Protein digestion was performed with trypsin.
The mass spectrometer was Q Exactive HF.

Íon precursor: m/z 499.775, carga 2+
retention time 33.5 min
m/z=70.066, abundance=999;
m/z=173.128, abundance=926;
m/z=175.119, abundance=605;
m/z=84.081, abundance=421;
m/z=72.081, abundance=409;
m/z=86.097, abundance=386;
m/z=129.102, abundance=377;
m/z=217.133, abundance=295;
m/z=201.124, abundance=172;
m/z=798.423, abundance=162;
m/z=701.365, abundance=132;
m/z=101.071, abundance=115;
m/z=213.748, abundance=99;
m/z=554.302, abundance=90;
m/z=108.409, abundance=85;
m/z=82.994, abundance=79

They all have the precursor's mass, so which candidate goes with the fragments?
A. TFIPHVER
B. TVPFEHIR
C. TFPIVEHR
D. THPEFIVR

Selected: B, TVPFEHIR.

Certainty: confident
Ions assigned:
imm. P	70.066
imm. V	72.081
imm. L/I	86.097
a2	173.128
y1	175.119
b2	201.124
y4	554.302
y5	701.365
y6	798.423